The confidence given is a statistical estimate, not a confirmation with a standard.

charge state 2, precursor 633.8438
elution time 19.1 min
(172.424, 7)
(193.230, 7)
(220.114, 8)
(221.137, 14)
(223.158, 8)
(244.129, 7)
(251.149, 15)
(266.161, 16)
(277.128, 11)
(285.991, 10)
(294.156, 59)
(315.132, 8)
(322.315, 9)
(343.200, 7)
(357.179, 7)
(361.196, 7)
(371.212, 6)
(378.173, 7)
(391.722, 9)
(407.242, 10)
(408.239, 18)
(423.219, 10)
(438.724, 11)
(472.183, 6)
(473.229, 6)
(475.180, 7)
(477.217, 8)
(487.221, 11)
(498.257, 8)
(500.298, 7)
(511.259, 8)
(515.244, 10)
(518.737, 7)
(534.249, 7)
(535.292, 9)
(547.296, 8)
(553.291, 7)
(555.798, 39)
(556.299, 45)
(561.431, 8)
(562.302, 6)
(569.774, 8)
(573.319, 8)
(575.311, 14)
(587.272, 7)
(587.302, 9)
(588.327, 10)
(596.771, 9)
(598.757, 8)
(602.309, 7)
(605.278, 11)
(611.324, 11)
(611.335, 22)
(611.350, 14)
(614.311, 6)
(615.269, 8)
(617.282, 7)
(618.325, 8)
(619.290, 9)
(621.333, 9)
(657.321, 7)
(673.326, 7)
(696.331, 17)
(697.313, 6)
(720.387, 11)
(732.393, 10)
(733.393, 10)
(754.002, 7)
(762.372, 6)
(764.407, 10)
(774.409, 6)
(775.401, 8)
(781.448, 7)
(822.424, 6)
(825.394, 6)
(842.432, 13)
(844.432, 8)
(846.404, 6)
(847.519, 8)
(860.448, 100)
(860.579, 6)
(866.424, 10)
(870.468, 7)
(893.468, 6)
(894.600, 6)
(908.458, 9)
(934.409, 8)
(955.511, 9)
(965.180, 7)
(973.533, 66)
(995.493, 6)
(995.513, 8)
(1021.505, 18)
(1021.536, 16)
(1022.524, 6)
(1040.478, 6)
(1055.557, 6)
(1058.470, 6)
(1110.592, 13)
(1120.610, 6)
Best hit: (+57.02)-VHLQTQQEVK
Chance of being right: 75%
Labelled peaks: 860.448: y7; 973.533: y8; 294.156: b2; 556.299: y9++ isotope; 555.798: y9++; 1021.505: b8; 266.161: a2; 842.432: y7-H2O; 1110.592: y9; 764.407: b6; 407.242: b3; 732.393: y6; 955.511: y8-H2O; 535.292: b4; 511.259: b8++; 357.179: QEV internal; 343.200: LQT internal; 614.311: y5-NH3

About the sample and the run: Species sampled: Homo sapiens. Sample conditions: strain: FreeStyle 293-F; material: cells; treatment: vehicle (DMSO); time: 10 min. The protease used was trypsin.